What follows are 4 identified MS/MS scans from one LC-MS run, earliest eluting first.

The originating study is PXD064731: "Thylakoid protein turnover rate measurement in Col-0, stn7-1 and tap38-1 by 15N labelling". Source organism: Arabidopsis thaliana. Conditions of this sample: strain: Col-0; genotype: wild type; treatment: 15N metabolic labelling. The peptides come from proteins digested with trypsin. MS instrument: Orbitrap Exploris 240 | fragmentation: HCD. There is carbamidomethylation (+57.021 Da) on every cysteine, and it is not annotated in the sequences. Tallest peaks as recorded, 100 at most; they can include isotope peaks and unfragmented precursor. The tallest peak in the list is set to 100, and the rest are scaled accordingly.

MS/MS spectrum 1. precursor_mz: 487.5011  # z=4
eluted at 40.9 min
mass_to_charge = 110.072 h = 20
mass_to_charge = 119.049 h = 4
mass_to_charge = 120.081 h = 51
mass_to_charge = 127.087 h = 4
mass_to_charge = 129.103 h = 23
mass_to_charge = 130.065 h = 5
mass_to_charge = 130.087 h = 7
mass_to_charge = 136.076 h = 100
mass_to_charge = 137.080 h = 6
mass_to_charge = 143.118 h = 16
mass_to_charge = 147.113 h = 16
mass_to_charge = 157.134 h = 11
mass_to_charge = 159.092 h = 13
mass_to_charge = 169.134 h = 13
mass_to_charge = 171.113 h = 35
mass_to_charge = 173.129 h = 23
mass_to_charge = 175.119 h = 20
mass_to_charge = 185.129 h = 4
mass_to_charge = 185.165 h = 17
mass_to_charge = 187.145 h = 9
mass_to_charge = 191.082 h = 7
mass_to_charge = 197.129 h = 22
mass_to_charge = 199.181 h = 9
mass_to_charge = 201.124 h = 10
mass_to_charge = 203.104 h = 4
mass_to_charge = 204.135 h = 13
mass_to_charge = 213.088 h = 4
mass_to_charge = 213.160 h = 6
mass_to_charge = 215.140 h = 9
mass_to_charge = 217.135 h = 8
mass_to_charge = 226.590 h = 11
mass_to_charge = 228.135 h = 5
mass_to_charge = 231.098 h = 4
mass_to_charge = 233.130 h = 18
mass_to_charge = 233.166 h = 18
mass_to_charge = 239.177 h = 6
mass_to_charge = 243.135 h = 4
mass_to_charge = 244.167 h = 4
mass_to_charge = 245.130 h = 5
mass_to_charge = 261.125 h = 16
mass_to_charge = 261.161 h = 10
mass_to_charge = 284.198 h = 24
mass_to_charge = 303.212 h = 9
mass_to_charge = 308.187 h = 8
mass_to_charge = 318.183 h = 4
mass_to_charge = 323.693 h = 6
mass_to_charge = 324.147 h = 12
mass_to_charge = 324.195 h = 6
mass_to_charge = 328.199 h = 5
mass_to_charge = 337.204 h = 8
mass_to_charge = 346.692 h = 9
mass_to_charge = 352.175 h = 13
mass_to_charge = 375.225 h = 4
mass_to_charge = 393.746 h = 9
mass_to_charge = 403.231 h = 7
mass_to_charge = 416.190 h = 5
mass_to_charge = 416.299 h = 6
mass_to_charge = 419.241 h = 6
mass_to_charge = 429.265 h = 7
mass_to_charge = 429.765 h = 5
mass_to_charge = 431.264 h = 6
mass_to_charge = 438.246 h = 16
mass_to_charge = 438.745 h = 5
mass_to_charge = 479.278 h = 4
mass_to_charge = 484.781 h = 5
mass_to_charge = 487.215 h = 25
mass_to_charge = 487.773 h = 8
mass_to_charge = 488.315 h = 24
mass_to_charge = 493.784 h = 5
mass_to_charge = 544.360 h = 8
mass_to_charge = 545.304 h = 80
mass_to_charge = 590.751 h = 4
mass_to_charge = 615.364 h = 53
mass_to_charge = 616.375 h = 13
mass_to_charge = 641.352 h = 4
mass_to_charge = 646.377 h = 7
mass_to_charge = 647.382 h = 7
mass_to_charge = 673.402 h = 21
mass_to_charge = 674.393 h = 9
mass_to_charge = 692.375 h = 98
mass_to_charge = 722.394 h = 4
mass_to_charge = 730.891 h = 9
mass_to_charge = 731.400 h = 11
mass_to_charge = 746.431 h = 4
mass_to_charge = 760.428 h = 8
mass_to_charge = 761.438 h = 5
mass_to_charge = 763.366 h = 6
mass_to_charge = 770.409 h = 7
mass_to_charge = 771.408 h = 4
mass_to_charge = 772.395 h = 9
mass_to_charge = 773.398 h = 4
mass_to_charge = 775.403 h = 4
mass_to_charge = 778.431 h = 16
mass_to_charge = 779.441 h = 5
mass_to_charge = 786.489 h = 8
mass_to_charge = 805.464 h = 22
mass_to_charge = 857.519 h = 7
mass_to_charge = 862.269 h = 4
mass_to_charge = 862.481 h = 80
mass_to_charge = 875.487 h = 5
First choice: YWHPFTEEAIEQIKR
Posterior probability: 0.99
PTMs: none; Molecular formula: C91H131N23O25; Calculated mass: 1945.9686 Da; Bond coverage: 9 of 14
Peak identities:
immonium Y	136.076
immonium F	120.081
y(5)	673.402
y(1)	175.119
immonium H	110.072
immonium W	159.092
y(12)^2+	730.891
y(2)	303.212
y(6)^2+	393.746
y(4)	544.360
y(5)^2+	337.204
y(6)	786.489
y(7)^2+	429.265
y(7)	857.519
immonium Y iso1	137.080
y(3)	416.299
y(5)-18^2+	328.199
y(8)-18^2+	484.781
y(8)^2+	493.784
y(7)^2+ iso1	429.765

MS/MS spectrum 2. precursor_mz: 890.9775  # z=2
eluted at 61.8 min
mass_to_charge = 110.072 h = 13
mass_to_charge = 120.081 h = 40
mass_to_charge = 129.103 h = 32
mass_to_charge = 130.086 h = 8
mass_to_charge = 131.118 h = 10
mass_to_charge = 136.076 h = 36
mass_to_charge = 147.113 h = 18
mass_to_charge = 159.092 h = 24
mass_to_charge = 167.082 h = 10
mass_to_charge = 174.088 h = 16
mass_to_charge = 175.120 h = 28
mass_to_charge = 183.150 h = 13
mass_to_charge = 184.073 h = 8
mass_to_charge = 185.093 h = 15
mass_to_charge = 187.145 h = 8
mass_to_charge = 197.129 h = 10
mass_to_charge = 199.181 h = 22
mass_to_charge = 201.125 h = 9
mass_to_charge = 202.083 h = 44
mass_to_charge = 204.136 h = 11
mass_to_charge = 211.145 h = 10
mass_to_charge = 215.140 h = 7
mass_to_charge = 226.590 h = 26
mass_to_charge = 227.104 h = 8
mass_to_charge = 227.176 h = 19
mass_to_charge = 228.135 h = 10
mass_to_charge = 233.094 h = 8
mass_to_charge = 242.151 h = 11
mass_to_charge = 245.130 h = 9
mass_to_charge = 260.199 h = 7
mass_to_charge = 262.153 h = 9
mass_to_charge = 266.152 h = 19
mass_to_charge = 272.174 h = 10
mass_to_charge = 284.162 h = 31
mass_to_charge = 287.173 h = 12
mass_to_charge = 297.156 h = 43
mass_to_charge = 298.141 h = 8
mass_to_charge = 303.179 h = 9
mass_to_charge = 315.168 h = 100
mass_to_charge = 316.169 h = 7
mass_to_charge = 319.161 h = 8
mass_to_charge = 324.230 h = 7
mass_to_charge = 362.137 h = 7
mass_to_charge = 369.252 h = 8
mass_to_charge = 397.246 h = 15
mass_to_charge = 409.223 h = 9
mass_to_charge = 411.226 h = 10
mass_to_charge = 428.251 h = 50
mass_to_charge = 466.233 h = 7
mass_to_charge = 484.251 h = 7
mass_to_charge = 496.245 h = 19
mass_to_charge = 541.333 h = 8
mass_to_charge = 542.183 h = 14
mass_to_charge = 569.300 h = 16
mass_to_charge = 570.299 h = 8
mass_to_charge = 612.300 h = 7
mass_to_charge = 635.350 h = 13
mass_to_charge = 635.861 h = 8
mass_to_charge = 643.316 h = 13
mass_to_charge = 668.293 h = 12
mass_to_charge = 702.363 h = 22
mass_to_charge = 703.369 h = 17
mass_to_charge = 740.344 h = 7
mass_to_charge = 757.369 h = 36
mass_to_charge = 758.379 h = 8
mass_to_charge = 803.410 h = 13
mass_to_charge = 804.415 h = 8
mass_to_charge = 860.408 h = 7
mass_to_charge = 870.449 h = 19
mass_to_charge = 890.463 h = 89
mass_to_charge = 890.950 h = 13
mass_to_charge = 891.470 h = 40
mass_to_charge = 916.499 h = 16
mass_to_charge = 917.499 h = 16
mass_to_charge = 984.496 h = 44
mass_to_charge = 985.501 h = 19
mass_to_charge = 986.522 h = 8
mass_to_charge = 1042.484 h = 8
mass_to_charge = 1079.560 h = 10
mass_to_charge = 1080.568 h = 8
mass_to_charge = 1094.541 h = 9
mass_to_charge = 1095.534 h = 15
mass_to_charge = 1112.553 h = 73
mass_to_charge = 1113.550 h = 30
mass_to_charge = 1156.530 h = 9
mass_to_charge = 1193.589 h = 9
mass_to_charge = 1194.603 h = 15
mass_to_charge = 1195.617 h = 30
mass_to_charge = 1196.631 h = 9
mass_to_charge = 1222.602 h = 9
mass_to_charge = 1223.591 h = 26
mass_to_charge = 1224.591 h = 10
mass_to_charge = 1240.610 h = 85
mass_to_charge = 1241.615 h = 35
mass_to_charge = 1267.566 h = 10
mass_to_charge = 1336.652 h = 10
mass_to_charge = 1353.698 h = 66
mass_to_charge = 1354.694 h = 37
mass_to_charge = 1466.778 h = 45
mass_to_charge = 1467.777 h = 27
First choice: NSILLQQNINFSFSR
Posterior probability: 0.99
PTMs: none; Molecular formula: C79H125N23O24; Calculated mass: 1779.9268 Da; Bond coverage: 12 of 14; Source protein: Cytochrome c biogenesis protein CcsA (ccsA, P56770)
Peak identities:
b(3)	315.168
y(10)	1240.610
y(9)	1112.553
y(11)	1353.698
b(4)	428.251
y(12)	1466.778
y(8)	984.496
b(2)	202.083
b(3)-18	297.156
immonium F	120.081
y(11) iso1	1354.694
y(6)	757.369
y(10) iso1	1241.615
y(9) iso1	1113.550
y(1)	175.120
y(12) iso1	1467.777
y(10)-17	1223.591
internal-IL-28	199.181
y(8) iso1	985.501
internal-IL	227.176
y(7)	870.449
a(2)	174.088
y(9)-17	1095.534
y(5)	643.316
a(3)	287.173
internal-LQ	242.151
y(10)-17 iso1	1224.591
internal-NI	228.135
b(4)-17	411.226
y(10)-18	1222.602
y(2)	262.153
internal-SI	201.125
y(3)	409.223
y(9)-18	1094.541
b(2)-18	184.073
y(6) iso1	758.379
b(3)-17	298.141
b(5)	541.333
y(6)-17	740.344
b(3) iso1	316.169
y(10)-17^2+	612.300
internal-LQQN	484.251

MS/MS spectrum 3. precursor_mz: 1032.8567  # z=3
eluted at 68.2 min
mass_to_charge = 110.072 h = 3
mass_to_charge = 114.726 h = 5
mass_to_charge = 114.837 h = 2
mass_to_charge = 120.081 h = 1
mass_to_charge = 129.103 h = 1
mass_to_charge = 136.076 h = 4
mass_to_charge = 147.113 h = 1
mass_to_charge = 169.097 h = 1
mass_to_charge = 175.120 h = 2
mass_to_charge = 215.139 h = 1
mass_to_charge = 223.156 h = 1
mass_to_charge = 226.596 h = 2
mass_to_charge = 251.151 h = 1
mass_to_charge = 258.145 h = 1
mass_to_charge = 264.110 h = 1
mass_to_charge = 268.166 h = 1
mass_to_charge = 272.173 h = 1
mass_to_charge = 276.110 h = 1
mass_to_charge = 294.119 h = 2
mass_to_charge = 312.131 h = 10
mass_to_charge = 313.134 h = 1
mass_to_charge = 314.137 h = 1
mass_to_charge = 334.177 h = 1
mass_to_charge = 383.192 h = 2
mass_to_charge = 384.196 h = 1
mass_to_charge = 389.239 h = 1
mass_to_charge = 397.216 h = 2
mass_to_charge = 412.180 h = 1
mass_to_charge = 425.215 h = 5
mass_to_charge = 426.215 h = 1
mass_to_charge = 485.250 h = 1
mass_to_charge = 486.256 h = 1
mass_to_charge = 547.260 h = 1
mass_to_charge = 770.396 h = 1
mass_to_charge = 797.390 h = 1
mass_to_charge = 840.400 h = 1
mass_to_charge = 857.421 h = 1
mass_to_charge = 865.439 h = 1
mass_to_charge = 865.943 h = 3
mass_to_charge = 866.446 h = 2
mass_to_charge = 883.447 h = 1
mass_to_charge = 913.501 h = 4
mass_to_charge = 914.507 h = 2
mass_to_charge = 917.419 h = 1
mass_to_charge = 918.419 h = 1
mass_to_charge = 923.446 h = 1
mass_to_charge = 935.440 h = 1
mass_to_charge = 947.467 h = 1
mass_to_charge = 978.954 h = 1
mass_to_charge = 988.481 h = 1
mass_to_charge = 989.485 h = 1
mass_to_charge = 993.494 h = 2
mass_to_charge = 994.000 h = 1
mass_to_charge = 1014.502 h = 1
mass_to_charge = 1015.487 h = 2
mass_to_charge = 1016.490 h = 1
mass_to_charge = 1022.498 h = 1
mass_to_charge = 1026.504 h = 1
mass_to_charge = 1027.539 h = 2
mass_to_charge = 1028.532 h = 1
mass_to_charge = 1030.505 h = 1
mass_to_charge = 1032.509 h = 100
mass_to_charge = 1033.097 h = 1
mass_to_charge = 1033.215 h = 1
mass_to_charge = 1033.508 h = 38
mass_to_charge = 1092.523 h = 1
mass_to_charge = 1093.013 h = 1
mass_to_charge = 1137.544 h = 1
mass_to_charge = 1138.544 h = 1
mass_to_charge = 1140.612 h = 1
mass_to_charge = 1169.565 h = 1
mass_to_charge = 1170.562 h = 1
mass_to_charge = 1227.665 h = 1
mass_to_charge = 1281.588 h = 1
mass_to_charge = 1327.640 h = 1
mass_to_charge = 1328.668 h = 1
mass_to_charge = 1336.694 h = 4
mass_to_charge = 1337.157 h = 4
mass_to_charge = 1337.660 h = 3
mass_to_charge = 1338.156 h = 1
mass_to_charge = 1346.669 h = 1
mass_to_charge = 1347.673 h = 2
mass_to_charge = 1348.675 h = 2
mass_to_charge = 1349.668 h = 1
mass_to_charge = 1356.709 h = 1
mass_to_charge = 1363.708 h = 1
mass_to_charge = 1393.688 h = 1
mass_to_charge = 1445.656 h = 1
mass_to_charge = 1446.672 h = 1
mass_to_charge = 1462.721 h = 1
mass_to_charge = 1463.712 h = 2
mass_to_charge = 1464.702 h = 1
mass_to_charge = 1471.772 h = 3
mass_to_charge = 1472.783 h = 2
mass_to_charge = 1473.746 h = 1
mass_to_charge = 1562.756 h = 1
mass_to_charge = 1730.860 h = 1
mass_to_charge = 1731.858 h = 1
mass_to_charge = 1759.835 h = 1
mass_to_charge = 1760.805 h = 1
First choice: SSHLPLTEFDHTLDFESLNPGEQILEK
Posterior probability: 0.90
PTMs: none; Molecular formula: C138H210N34O47; Calculated mass: 3095.5088 Da; Bond coverage: 12 of 26; Source protein: Hexokinase-1 (HXK1, Q42525)
Peak identities:
b(3)	312.131
b(4)	425.215
y(8)	913.501
immonium H	110.072
b(3)-18	294.119
y(8) iso1	914.507
y(9)	1027.539
b(3) iso1	313.134
y(1)-18	129.103
b(8)	865.439
y(3)	389.239
y(11)	1227.665
b(14)^2+	797.390
b(4) iso1	426.215
y(1)	147.113
immonium F	120.081
b(19)^2+	1092.523
y(2)-18	258.145
internal-PGEQ	412.180
b(21)^2+	1169.565
b(18)-18^2+	1026.504
b(16)^2+	935.440
b(17)^2+	978.954
y(23)-18^2+	1327.640
y(12)	1356.709
b(3) iso2	314.137
y(10)	1140.612

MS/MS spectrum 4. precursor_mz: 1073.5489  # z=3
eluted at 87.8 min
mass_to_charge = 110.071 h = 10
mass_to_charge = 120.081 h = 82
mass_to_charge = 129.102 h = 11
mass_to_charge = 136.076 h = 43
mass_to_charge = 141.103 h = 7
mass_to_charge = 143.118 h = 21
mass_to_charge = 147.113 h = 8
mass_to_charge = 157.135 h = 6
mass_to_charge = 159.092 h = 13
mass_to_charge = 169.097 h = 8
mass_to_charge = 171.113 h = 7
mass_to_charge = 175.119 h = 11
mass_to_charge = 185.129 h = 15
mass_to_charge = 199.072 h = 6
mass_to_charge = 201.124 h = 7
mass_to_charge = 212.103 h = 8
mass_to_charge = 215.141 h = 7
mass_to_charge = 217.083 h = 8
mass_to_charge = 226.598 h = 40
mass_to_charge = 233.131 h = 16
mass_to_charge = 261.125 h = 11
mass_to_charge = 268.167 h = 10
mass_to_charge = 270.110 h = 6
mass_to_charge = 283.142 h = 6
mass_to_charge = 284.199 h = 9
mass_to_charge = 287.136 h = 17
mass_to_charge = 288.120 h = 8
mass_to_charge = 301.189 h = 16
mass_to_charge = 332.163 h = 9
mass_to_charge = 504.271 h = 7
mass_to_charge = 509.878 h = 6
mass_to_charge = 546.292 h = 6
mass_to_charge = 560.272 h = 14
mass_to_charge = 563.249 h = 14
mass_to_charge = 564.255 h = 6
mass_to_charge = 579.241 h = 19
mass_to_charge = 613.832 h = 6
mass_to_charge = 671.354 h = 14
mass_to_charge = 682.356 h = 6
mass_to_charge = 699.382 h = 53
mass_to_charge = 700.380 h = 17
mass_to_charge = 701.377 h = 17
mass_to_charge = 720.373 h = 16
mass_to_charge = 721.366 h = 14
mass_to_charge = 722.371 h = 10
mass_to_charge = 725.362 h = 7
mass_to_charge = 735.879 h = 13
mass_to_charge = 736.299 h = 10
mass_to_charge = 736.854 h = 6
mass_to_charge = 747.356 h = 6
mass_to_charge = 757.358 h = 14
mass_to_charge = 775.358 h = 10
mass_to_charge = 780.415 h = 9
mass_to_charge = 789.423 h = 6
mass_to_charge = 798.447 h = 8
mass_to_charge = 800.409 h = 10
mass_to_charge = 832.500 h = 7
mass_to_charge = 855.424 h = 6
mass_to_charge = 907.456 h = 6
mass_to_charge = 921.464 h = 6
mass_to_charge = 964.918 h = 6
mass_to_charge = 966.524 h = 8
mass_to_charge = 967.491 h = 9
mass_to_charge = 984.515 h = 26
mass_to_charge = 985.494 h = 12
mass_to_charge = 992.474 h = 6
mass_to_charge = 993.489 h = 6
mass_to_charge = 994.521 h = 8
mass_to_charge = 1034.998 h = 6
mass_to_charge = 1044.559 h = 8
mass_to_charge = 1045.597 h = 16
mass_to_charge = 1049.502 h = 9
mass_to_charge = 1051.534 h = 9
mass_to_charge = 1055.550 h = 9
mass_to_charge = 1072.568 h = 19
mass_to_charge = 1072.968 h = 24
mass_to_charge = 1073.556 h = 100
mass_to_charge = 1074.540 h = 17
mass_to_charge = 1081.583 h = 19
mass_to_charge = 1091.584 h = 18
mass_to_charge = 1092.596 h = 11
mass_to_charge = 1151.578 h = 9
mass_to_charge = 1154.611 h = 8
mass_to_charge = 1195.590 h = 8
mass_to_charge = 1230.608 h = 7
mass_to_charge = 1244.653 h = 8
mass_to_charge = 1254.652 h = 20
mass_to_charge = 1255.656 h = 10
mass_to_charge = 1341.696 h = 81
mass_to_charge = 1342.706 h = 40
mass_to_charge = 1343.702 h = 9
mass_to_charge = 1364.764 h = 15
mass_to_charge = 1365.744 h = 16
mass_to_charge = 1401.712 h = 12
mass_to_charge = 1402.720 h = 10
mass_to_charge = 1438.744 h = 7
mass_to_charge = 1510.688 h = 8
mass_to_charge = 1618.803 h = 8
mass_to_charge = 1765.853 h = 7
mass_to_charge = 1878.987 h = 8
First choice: LAVAINHLSGDYFSEFLPYSTIYLEVEK
Posterior probability: 0.90
PTMs: none; Molecular formula: C152H224N32O45; Calculated mass: 3217.6223 Da; Bond coverage: 12 of 27
Peak identities:
parent^3+	1073.556
immonium F	120.081
y(11)	1341.696
immonium Y	136.076
y(11) iso1	1342.706
b(12)	1254.652
y(9)	1081.583
b(11)	1091.584
b(2)	185.129
y(11)^2+	671.354
b(14)-18^2+	735.879
b(13)	1401.712
b(11) iso1	1092.596
y(1)-18	129.102
immonium H	110.071
b(12) iso1	1255.656
b(15)-18^2+	800.409
b(13) iso1	1402.720
y(6)	780.415
y(11) iso2	1343.702
b(3)	284.199
y(10)	1244.653
y(1)	147.113
y(4)	504.271
b(8)	832.500
y(10)-18^2+	613.832
a(2)	157.135
b(11)^2+	546.292